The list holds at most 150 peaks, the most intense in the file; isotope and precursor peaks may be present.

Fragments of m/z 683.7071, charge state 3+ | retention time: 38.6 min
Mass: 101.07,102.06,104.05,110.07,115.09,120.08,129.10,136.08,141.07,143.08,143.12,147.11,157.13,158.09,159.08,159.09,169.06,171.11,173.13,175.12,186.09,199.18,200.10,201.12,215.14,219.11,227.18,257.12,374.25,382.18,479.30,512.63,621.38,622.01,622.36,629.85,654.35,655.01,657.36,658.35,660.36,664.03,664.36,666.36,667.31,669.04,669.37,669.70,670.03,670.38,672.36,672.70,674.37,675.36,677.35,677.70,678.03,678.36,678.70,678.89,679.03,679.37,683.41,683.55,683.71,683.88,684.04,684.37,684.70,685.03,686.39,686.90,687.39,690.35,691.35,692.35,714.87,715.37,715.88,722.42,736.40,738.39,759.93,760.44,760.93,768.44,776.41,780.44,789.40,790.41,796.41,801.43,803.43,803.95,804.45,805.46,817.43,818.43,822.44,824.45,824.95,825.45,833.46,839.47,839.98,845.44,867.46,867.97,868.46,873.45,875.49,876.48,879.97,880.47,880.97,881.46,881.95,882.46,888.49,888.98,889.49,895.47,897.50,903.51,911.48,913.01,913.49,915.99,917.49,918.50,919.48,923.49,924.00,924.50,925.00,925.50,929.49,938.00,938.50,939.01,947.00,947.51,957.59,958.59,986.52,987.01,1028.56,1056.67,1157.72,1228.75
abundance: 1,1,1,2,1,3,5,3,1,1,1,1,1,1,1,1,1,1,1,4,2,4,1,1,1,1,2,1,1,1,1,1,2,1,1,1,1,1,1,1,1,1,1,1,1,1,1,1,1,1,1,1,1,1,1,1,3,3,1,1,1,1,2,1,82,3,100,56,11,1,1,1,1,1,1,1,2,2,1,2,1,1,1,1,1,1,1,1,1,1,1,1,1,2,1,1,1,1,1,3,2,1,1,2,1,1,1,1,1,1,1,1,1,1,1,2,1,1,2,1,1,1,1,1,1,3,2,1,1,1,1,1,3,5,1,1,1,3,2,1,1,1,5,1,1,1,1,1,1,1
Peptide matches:
- ANAQEFIRNLRDYGILR: secure, 99%
Mods: none; Molecular formula: C90H145N29O26; Calculated monoisotopic mass: 2048.0916 Da; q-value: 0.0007; Protein match: Mammalian cell entry related domain protein (Amuc_0161, B2ULW1); Protein positions: 296-312; Species: Akkermansia muciniphila; Observed mass: 2048.099 Da; Order taken from the database: A1-N2, Q4-E5, F6-R11, Y13-I15
What each peak is: 101.07: imm(Q), 102.06: imm(E), 120.08: imm(F), 136.08: imm(Y), 158.09: a2, 169.06: b2-NH3, 175.12: y1, 186.09: b2, 257.12: b3, 621.38: y5, 622.01: y15^3, 629.85: y10-NH3^2, 657.36: b11^2, 677.70: p-H2O^3, 678.03: p-NH3^3, 678.36: p-NH3^3+i, 678.70: p-NH3^3+2i, 679.03: p-NH3^3+3i, 683.71: p^3, 684.04: p^3+i, 684.37: p^3+2i, 684.70: p^3+3i, 714.87: b12^2, 715.37: b12^2+i, 715.88: b12^2+2i, 736.40: y6, 759.93: y12-NH3^2, 760.44: y12-NH3^2+i, 760.93: y12-NH3^2+2i, 768.44: y12^2, 824.45: y13-NH3^2, 824.95: y13-NH3^2+i, 825.45: y13-NH3^2+2i, 881.46: b15^2, 881.95: b15^2+i, 888.49: y14-NH3^2, 924.00: y15-NH3^2, 924.50: y15-NH3^2+i, 929.49: b16-NH3^2, 938.00: b16^2, 938.50: b16^2+i
Further peaks fit a co-eluting peptide: LIFAYSQATVPKVTLIMR, 3+, precursor 684.40. Ions: 227.18: b2, 374.25: b3, 957.59: y8, 1157.72: y10, 1228.75: y11

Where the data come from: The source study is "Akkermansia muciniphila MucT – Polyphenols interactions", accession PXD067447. Source species: Akkermansia muciniphila ATCC BAA-835. Sample details: strain: MucT (ATCC BAA-835); material: cells; medium: basal medium; treatment: vehicle control; time: 21 h. Enzyme: trypsin. The instrument in this experiment was Orbitrap Exploris 480; ions were fragmented by HCD.